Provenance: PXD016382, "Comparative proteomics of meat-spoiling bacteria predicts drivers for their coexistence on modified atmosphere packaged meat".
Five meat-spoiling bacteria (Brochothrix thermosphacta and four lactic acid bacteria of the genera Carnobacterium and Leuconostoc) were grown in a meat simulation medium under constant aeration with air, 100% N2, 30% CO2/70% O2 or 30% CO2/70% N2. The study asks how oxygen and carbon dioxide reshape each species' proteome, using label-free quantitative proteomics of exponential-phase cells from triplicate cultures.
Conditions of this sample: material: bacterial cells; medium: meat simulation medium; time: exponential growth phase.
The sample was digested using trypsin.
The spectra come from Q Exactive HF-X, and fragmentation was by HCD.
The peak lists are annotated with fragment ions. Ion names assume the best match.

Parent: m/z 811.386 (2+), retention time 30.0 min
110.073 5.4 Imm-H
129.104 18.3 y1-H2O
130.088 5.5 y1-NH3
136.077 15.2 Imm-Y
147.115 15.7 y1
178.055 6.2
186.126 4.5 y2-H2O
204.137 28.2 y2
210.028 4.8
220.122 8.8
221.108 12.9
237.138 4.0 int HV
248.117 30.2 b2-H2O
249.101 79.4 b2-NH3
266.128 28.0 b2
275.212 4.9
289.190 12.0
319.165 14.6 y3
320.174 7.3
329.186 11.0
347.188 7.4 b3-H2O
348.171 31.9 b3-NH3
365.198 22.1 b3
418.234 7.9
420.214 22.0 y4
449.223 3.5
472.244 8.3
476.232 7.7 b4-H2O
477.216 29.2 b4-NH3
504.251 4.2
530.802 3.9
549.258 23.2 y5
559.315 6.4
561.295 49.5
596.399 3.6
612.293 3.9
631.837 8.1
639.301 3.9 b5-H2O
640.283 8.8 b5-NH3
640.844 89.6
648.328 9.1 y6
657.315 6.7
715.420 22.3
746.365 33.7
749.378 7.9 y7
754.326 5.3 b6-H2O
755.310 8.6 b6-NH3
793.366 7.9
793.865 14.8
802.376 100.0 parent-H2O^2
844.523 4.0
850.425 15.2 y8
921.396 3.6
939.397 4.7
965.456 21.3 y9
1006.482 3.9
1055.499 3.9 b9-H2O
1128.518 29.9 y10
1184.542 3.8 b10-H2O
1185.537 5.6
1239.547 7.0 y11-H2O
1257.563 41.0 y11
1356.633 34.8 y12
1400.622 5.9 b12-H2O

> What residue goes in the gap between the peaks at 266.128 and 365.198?
Taking the difference yields 99.070, in agreement with valine (V), residue mass 99.068.

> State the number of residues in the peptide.
14 residues.

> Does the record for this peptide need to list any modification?
No reportable modification.

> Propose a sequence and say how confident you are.
#1 QHVEYDTTVETDGK [0.90]